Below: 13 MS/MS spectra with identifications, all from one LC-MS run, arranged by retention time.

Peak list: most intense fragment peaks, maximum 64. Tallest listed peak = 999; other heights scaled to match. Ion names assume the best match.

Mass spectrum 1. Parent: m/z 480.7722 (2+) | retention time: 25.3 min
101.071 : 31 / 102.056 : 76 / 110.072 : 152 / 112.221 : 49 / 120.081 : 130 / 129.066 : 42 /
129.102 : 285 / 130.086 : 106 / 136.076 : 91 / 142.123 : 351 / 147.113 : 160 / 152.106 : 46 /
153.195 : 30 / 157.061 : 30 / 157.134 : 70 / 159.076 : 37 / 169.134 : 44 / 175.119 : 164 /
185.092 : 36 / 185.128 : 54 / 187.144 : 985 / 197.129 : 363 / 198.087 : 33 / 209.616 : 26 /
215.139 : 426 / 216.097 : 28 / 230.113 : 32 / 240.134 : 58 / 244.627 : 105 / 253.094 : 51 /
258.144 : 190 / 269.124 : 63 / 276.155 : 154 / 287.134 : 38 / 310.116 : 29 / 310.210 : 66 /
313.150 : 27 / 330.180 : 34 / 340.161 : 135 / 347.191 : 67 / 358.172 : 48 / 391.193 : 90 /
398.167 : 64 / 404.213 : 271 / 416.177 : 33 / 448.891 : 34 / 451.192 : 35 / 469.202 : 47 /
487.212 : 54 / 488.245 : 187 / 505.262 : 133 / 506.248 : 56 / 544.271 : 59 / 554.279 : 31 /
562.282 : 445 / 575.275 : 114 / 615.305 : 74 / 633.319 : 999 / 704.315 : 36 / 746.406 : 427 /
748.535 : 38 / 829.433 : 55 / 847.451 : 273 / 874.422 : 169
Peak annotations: 147.113 (y1+ +K) | 276.155 (y2+ +E) | 347.191 (y3+ +A) | 404.213 (y4+ +G) | 505.262 (y5+ +T) | 562.282 (y6+ +G) | 633.319 (y7+ +A) | 746.406 (y8+ +I) | 847.451 (y9+ +T) | 215.139 (b2+ +IT) | 129.102 (y1-H2O+) | 130.086 (y1-NH3+) | 258.144 (y2-H2O+) | 544.271 (y6-H2O+) | 615.305 (y7-H2O+) | 829.433 (y9-H2O+) | 197.129 (b2-H2O+) | 310.210 (b3-H2O+) | 187.144 (a2+) | 101.071 (int(AG-CO)) | 129.066 (int(AG)) | 157.134 (int(IA-CO)) | 159.076 (int(GT)) | 185.128 (int(IA)) | 198.087 (int(GTG-H2O)) | 216.097 (int(GTG)) | 230.113 (int(AGT)) | 287.134 (int(AGTG)) | 102.056 (Imm-E)
Top hit: ITIAGTGAEK
Conf.: very high, 99%
PTMs: none
Error: +1.1 ppm
Explained intensity: 69%
Bond coverage: 9 of 9
Order taken from the database: none
Probable co-eluting peptide: NSLDHGIESPSER, charge 3, m/z 480.90; its peaks: 175.119 (y1+) | 391.193 (y3+) | 488.245 (y4+) | 575.275 (y5+) | 874.422 (y8+)

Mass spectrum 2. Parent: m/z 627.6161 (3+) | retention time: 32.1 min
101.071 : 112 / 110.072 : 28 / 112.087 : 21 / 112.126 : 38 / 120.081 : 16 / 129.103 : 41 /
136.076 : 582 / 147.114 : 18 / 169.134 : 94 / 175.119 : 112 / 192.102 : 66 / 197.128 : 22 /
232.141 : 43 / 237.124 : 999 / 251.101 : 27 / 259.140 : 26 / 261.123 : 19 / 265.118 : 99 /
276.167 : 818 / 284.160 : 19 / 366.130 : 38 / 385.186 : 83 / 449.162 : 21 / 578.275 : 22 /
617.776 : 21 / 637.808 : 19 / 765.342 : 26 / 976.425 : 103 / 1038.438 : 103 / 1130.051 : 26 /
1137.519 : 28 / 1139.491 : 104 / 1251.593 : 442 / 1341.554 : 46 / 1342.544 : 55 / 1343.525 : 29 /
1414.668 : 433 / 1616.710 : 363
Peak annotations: 175.119 (y1+ +R) | 276.167 (y2+ +T) | 1251.593 (y10+) | 1414.668 (y11+ +Y) | 765.342 (y12++ +D) | 1616.710 (y13+ +S) | 265.118 (b2+ +TY) | 259.140 (y2-NH3+) | 1038.438 (y8-NH3+) | 1137.519 (y9-NH3+) | 617.776 (y10-NH3++) | 449.162 (b4-H2O+) | 237.124 (a2+) | 169.134 (int(PV-CO)) | 197.128 (int(PV)) | 251.101 (int(YS)) | 261.123 (int(YP)) | 284.160 (int(PVS)) | 366.130 (int(YSD)) | 112.087 (Imm-R-NH3) | 136.076 (Imm-Y)
Top hit: TYSDYPVSEEYRDTR
Conf.: high, 90%
PTMs: none
Error: +2.1 ppm
Explained intensity: 84%
Bond coverage: 6 of 14
Order taken from the database: T1-Y2, P6-D13

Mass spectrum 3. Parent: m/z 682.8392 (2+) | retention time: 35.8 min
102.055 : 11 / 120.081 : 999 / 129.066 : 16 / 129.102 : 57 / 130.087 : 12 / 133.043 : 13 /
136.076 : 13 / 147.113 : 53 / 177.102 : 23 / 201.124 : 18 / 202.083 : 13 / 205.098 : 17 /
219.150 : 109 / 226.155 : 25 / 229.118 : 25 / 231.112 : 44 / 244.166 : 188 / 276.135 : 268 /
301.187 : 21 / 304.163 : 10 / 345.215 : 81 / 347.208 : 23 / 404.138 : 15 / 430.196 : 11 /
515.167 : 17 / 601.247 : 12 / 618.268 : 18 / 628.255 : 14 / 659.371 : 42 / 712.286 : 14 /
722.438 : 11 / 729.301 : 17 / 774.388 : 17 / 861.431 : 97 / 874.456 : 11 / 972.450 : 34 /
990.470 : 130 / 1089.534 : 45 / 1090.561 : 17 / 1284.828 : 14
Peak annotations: 147.113 (y1+ +K) | 244.166 (y2+ +P) | 345.215 (y3+ +T) | 659.371 (y6+ +SNL) | 861.431 (y8+ +SD) | 990.470 (y9+ +E) | 1089.534 (y10+ +V) | 129.066 (b2+ +AG) | 276.135 (b3+ +F) | 129.102 (y1-H2O+) | 130.087 (y1-NH3+) | 226.155 (y2-H2O+) | 972.450 (y9-H2O+) | 177.102 (int(GF-CO)) | 201.124 (int(VE-CO)) | 202.083 (int(SN)) | 205.098 (int(GF)) | 229.118 (int(VE)) | 304.163 (int(GFV)) | 404.138 (int(SDSN)) | 430.196 (int(DSNL)) | 102.055 (Imm-E) | 120.081 (Imm-F)
Top hit: AGFVESDSNLTPK
Conf.: very high, 99%
PTMs: none
Error: +1.4 ppm
Explained intensity: 85%
Bond coverage: 8 of 12
Order taken from the database: A1-G2, S6-D7, S8-L10

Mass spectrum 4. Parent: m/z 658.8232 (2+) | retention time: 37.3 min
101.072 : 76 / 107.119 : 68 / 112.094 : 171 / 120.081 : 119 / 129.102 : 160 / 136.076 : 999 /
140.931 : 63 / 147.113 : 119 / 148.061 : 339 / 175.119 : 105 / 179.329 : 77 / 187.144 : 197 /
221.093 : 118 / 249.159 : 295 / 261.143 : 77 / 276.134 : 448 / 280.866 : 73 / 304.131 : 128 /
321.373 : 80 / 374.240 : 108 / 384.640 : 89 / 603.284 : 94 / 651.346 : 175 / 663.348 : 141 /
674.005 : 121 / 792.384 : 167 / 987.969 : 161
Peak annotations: 148.061 (y1+ +E) | 261.143 (y2+ +I) | 663.348 (b6+) | 792.384 (b7+ +E) | 101.072 (Imm-Q) | 136.076 (Imm-Y)
Top hit: KSQGYVEYTIE
Conf.: high, 90%
PTMs: none
Error: +1.7 ppm
Explained intensity: 38%
Bond coverage: 4 of 10
Order taken from the database: K1-V6, Y8-T9

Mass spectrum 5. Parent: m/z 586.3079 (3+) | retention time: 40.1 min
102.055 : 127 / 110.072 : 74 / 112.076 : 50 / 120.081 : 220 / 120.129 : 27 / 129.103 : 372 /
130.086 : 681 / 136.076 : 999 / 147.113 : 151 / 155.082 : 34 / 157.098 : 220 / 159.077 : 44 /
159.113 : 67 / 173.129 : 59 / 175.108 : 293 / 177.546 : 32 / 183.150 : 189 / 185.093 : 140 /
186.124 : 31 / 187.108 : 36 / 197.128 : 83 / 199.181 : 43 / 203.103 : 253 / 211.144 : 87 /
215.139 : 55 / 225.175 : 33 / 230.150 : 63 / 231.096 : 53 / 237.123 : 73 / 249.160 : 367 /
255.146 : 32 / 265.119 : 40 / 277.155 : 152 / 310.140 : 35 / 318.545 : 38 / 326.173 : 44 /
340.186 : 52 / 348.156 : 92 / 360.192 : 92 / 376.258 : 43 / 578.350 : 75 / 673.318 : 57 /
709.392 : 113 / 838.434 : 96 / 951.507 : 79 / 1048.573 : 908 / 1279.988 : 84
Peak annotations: 147.113 (y1+ +K) | 376.258 (y3+ +TK) | 578.350 (y5+ +TT) | 709.392 (y6+ +M) | 838.434 (y7+ +E) | 1048.573 (y9+ +PL) | 203.103 (b2+ +TT) | 129.103 (y1-H2O+) | 130.086 (y1-NH3+) | 230.150 (y4-H2O++) | 185.093 (b2-H2O+) | 348.156 (b3-H2O+) | 175.108 (a2+) | 183.150 (int(PL-CO)) | 197.128 (int(LT-H2O)) | 211.144 (int(PL)) | 215.139 (int(LT)) | 231.096 (int(TE)) | 237.123 (int(TY-CO)) | 249.160 (int(YL-CO)) | 265.119 (int(TY)) | 277.155 (int(YL)) | 340.186 (int(EPL)) | 102.055 (Imm-E) | 136.076 (Imm-Y)
Top hit: TTYLTEPLEMTTTKK
Conf.: very high, 99%
PTMs: none
Error: +3.1 ppm
Explained intensity: 80%
Bond coverage: 7 of 14
Order taken from the database: Y3-E6, P7-L8, T13-K14

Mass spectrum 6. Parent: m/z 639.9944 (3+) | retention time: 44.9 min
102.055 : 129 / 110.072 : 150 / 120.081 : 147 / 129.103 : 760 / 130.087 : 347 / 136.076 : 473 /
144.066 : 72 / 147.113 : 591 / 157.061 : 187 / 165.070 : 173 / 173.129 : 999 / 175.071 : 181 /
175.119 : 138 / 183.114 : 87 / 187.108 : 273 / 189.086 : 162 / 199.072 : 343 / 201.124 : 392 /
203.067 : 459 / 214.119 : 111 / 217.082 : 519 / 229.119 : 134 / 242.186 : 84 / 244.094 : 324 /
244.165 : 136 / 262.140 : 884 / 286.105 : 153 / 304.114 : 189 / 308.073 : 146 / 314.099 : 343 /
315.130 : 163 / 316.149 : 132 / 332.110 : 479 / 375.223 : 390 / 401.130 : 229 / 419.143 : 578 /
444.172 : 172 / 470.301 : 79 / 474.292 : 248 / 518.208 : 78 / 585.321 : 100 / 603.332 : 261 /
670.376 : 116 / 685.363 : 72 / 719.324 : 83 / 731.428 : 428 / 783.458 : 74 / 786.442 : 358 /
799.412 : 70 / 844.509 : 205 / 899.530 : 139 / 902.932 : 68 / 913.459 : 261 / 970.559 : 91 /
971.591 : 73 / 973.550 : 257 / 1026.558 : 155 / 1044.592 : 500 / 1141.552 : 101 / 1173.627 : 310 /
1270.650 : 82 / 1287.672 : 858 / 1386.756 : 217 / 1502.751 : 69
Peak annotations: 147.113 (y1+ +K) | 262.140 (y2+ +D) | 375.223 (y3+ +I) | 474.292 (y4+ +V) | 603.332 (y5+ +E) | 731.428 (y6+ +K) | 844.509 (y7+ +L) | 973.550 (y8+ +E) | 1044.592 (y9+ +A) | 1173.627 (y10+ +E) | 1287.672 (y11+ +N) | 1386.756 (y12+ +V) | 902.932 (y16++) | 201.124 (b2+ +IS) | 316.149 (b3+ +D) | 129.103 (y1-H2O+) | 130.087 (y1-NH3+) | 585.321 (y5-H2O+) | 1270.650 (y11-NH3+) | 685.363 (y12-NH3++) | 183.114 (b2-H2O+) | 173.129 (a2+) | 175.071 (int(SD-CO)) | 189.086 (int(DT-CO)) | 199.072 (int(DT-H2O)) | 203.067 (int(SD)) | 214.119 (int(VN)) | 217.082 (int(DT)) | 229.119 (int(EV)) | 242.186 (int(LK)) | 244.094 (int(NE)) | 286.105 (int(SDT-H2O)) | 304.114 (int(SDT)) | 314.099 (int(DTD-H2O)) | 315.130 (int(NEA)) | 332.110 (int(DTD)) | 419.143 (int(SDTD)) | 444.172 (int(NEAE)) | 102.055 (Imm-E)
Top hit: ISDTDVNEAELKEVIDK
Conf.: very high, 99%
PTMs: none
Error: +1.8 ppm
Explained intensity: 77%
Bond coverage: 15 of 16
Order taken from the database: T4-D5

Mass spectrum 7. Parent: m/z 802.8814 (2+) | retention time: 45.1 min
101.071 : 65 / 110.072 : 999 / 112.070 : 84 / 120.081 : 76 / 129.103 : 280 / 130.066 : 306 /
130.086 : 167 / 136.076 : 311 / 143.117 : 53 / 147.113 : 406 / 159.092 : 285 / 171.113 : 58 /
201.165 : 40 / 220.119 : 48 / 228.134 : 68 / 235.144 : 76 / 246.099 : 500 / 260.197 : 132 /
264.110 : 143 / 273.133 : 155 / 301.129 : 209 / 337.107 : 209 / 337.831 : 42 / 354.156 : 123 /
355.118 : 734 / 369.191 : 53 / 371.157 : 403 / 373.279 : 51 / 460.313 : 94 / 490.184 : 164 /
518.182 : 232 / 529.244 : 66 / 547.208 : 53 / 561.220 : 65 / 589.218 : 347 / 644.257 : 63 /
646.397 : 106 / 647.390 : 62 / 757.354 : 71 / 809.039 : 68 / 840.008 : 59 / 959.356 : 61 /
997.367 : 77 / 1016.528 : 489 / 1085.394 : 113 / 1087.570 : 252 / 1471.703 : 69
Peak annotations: 147.113 (y1+ +K) | 260.197 (y2+ +L) | 373.279 (y3+ +L) | 460.313 (y4+ +S) | 646.397 (y5+ +W) | 1016.528 (y9+) | 1087.570 (y10+ +A) | 355.118 (b3+ +GC[Carbamidomethyl]H) | 518.182 (b4+ +Y) | 589.218 (b5+ +A) | 959.356 (b9+) | 129.103 (y1-H2O+) | 130.086 (y1-NH3+) | 337.107 (b3-H2O+) | 490.184 (a4+) | 561.220 (a5+) | 273.133 (int(HY-CO)) | 301.129 (int(HY)) | 371.157 (int(PSAD)) | 110.072 (Imm-H) | 136.076 (Imm-Y) | 159.092 (Imm-W)
Top hit: GC[Carbamidomethyl]HYAPSADWSLLK
Conf.: very high, 99%
PTMs: carbamidomethylation on C2
Error: +1.8 ppm
Explained intensity: 72%
Bond coverage: 8 of 13
Order taken from the database: G1-H3, P6-D9

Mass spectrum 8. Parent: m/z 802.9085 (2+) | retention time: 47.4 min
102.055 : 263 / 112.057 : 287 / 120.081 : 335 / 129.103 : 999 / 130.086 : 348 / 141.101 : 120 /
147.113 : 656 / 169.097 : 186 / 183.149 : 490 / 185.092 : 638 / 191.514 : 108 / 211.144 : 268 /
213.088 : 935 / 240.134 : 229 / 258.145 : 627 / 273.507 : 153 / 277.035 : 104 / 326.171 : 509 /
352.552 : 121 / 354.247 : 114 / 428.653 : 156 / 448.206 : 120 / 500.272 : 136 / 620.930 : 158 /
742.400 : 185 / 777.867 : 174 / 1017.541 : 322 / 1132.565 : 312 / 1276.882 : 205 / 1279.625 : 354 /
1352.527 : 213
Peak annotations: 147.113 (y1+ +K) | 1017.541 (y8+) | 1132.565 (y9+ +D) | 1279.625 (y10+ +F) | 213.088 (b2+ +DP) | 326.171 (b3+ +L) | 129.103 (y1-H2O+) | 130.086 (y1-NH3+) | 258.145 (y2-H2O+) | 500.272 (y4-H2O+) | 742.400 (y6-H2O+) | 185.092 (a2+) | 183.149 (int(PL-CO)) | 211.144 (int(PL)) | 102.055 (Imm-E) | 120.081 (Imm-F)
Top hit: DPLFDKEELEIEK
Conf.: high, 90%
PTMs: none
Error: +2.7 ppm
Explained intensity: 75%
Bond coverage: 5 of 12
Order taken from the database: D1-P2, K6-E12

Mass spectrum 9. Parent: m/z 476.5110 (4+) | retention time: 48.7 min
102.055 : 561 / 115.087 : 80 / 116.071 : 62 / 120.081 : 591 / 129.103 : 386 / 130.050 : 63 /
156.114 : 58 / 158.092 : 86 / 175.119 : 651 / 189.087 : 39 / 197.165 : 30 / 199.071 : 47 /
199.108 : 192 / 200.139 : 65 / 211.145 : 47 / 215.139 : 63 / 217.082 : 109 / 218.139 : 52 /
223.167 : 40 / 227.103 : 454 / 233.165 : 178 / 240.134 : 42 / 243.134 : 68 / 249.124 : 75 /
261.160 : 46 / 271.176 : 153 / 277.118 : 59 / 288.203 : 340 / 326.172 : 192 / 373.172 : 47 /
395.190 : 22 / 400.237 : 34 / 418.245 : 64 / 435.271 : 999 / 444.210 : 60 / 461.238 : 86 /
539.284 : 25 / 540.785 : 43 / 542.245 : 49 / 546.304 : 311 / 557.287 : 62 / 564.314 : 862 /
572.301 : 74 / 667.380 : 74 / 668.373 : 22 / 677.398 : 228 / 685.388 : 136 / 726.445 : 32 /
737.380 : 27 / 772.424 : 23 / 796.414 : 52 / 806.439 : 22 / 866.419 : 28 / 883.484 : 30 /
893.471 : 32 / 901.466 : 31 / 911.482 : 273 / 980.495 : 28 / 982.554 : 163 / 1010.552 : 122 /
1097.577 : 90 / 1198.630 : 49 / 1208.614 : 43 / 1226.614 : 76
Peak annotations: 175.119 (y1+ +R) | 288.203 (y2+ +I) | 435.271 (y3+ +F) | 218.139 (y3++) | 564.314 (y4+ +E) | 677.398 (y5+ +L) | 806.439 (y6+ +E) | 893.471 (y7+ +S) | 373.172 (b3+ +KED) | 444.210 (b4+ +A) | 572.301 (b5+ +K) | 685.388 (b6+ +L) | 911.482 (b8+ +PE) | 1010.552 (b9+ +V) | 1097.577 (b10+ +S) | 539.284 (b14+++) | 158.092 (y1-NH3+) | 271.176 (y2-NH3+) | 418.245 (y3-NH3+) | 546.304 (y4-H2O+) | 240.134 (b2-H2O+) | 667.380 (b6-H2O+) | 540.785 (b10-NH3++) | 1208.614 (b11-H2O+) | 883.484 (a8+) | 982.554 (a9+) | 189.087 (int(SE-CO)) | 199.071 (int(SE-H2O)) | 199.108 (int(PE-CO)) | 200.139 (int(AK)) | 211.145 (int(LP)) | 215.139 (int(EL-CO)) | 217.082 (int(SE)) | 227.103 (int(PE)) | 233.165 (int(FI-CO)) | 243.134 (int(EL)) | 249.124 (int(EF-CO)) | 261.160 (int(FI)) | 277.118 (int(EF)) | 326.172 (int(PEV)) | 542.245 (int(PEVSE)) | 102.055 (Imm-E) | 120.081 (Imm-F)
Top hit: KEDAKLPEVSELEFIR
Conf.: very high, 99%
PTMs: none
Error: +2.7 ppm
Explained intensity: 86%
Bond coverage: 12 of 15
Order taken from the database: K1-D3, P7-E8

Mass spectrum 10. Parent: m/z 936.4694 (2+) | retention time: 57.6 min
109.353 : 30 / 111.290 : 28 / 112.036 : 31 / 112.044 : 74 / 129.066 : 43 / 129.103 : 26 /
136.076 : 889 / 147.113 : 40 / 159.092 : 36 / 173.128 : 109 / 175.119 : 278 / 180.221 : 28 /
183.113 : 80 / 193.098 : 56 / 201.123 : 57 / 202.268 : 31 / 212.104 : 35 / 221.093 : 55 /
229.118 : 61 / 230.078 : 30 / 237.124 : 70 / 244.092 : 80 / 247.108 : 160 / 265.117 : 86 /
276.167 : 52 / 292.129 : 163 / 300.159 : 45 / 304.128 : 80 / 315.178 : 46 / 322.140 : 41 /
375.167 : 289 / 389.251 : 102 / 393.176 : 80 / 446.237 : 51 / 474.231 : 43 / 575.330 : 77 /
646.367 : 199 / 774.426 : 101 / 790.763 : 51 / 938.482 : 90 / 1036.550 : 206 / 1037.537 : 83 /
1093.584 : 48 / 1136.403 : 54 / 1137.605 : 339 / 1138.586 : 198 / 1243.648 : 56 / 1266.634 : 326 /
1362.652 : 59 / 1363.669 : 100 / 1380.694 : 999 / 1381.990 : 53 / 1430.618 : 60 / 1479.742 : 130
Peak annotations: 175.119 (y1+ +R) | 276.167 (y2+ +T) | 389.251 (y3+ +L) | 575.330 (y4+ +W) | 646.367 (y5+ +A) | 774.426 (y6+ +Q) | 1036.550 (y8+ +VY) | 1137.605 (y9+ +T) | 1380.694 (y11+ +NE) | 129.066 (b2+ +AG) | 292.129 (b3+ +Y) | 393.176 (b4+ +T) | 1363.669 (y11-NH3+) | 375.167 (b4-H2O+) | 474.231 (b5-H2O+) | 173.128 (int(TV-CO)) | 183.113 (int(TV-H2O)) | 193.098 (int(GY-CO)) | 201.123 (int(TV)) | 221.093 (int(GY)) | 237.124 (int(YT-CO)) | 244.092 (int(NE)) | 247.108 (int(YT-H2O)) | 265.117 (int(YT)) | 304.128 (int(GYT-H2O)) | 322.140 (int(GYT)) | 136.076 (Imm-Y) | 159.092 (Imm-W)
Top hit: AGYTVNETVYQAWLTR
Conf.: very high, 99%
PTMs: none
Error: +1.5 ppm
Explained intensity: 73%
Bond coverage: 12 of 15
Order taken from the database: A1-G2, N6-E7, V9-Y10

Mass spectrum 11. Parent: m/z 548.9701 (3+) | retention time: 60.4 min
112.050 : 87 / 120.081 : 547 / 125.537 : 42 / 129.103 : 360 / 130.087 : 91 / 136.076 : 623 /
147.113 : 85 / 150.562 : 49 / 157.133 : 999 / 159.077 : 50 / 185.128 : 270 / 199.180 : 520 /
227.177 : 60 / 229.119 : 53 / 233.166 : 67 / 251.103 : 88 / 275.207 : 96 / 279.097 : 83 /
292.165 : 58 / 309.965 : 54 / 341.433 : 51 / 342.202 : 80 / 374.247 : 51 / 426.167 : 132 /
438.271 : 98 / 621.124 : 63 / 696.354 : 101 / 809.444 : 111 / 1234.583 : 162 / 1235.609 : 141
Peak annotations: 147.113 (y1+ +K) | 275.207 (y2+ +K) | 438.271 (y3+ +Y) | 696.354 (y5+ +EE) | 809.444 (y6+ +I) | 1234.583 (y9+ +DYF) | 185.128 (b2+ +AL) | 129.103 (y1-H2O+) | 130.087 (y1-NH3+) | 157.133 (a2+) | 199.180 (int(LI-CO)) | 227.177 (int(LI)) | 229.119 (int(ID)) | 251.103 (int(DY-CO)) | 279.097 (int(DY)) | 292.165 (int(YK)) | 342.202 (int(IID)) | 426.167 (int(DYF)) | 120.081 (Imm-F) | 136.076 (Imm-Y)
Top hit: ALIIDYFIEEYKK
Conf.: very high, 99%
PTMs: none
Error: +4.5 ppm
Explained intensity: 88%
Bond coverage: 7 of 12
Order taken from the database: A1-L2, D5-F7

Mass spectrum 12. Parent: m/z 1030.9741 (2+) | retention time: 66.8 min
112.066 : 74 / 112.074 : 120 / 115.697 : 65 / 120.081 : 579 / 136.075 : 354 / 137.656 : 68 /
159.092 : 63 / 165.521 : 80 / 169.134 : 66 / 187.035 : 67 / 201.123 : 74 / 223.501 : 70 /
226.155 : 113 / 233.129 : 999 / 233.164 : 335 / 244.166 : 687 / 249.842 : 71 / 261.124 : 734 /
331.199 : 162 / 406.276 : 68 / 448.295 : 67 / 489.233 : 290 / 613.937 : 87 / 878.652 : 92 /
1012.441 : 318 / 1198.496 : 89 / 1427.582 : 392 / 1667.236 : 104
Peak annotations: 244.166 (y2+ +PK) | 331.199 (y3+ +S) | 1012.441 (y9+) | 1198.496 (y10+ +W) | 1427.582 (y12+ +DN) | 226.155 (y2-H2O+) | 233.164 (a2+) | 233.129 (int(PY-CO)) | 261.124 (int(PY)) | 489.233 (int(PYID)) | 120.081 (Imm-F) | 136.075 (Imm-Y) | 159.092 (Imm-W)
Top hit: FLPYIDNWATC[Carbamidomethyl]DSFSPK
Conf.: high, 90%
PTMs: carbamidomethylation on C11
Error: -0.6 ppm
Explained intensity: 81%
Bond coverage: 5 of 16
Order taken from the database: F1-I5, D6-N7, A9-F14, P16-K17

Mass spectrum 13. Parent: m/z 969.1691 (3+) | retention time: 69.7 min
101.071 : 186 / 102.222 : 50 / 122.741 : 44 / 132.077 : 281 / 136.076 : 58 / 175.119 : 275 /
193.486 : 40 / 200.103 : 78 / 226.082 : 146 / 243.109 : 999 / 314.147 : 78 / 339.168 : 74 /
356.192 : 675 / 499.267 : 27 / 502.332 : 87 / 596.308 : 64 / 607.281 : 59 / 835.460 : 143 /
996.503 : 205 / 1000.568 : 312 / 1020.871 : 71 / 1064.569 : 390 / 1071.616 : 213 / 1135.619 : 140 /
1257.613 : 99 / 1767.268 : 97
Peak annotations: 175.119 (y1+ +R) | 502.332 (y4+ +TLL) | 835.460 (y7+ +SVM[Oxidation]) | 1064.569 (y9+ +TQ) | 1135.619 (y10+ +A) | 243.109 (b2+ +NQ) | 356.192 (b3+ +I) | 1071.616 (y10-CH4SO+) | 226.082 (b2-NH3+) | 339.168 (b3-NH3+) | 996.503 (b10-H2O+) | 200.103 (int(AQ)) | 314.147 (int(QAN)) | 101.071 (Imm-Q)
Top hit: NQILTQSGTAMLAQANQATQSVM[Oxidation]TLLR
Conf.: high, 90%
PTMs: oxidation on M23
Error: +2.0 ppm
Explained intensity: 75%
Bond coverage: 7 of 26
Order taken from the database: N1-Q2, L4-Q17, T19-Q20, S21-M23, T24-L26

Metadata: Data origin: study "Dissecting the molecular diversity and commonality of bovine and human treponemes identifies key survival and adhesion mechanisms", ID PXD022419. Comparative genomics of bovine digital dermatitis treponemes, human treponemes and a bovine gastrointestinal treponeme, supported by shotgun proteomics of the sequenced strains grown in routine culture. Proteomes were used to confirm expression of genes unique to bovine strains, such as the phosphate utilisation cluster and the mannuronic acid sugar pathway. Sample conditions: organism: Treponema pedis; material: cell pellet. Proteins were cut into peptides with trypsin. The experiment used Q Exactive as its mass spectrometer.